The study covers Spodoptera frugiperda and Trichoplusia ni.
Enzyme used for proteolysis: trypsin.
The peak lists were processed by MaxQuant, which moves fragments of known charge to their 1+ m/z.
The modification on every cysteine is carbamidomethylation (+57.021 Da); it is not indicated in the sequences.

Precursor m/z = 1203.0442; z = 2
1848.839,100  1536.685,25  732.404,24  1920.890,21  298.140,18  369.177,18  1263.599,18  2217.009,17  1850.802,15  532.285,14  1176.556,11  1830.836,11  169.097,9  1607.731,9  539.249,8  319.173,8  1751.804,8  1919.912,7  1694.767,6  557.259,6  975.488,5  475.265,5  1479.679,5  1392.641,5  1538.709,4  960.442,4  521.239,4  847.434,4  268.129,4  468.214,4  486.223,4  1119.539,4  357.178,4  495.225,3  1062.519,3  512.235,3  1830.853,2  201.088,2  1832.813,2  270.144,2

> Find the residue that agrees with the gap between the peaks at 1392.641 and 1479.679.
It works out to 87.038, which fits serine (S) (residue mass 87.032).

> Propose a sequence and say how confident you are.
TSPAEAPGSAGSESGGSGADSIGGVSGR - confident, 99%

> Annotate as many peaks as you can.
169.097 (int(PA)) | 201.088 (int(AE)) | 268.129 (b3-H2O) | 298.140 (int(PAE)) | 319.173 (y3) | 357.178 (b4) | 369.177 (int(PAEA)) | 468.214 (b5-H2O) | 475.265 (y5) | 486.223 (b5) | 532.285 (y6) | 539.249 (b6-H2O) | 557.259 (b6) | 732.404 (y8) | 847.434 (y9) | 960.442 (y23++) | 975.488 (y11) | 1062.519 (y12) | 1119.539 (y13) | 1176.556 (y14) | 1263.599 (y15) | 1392.641 (y16) | 1479.679 (y17) | 1536.685 (y18) | 1607.731 (y19) | 1694.767 (y20) | 1830.836 (y22-H2O) | 1848.839 (y22) | 2217.009 (y26)

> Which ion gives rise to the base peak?
The ion y22 accounts for m/z 1848.839: the last 22 residues (PGSAGSESGGSGADSIGGVSGR), charge 1+.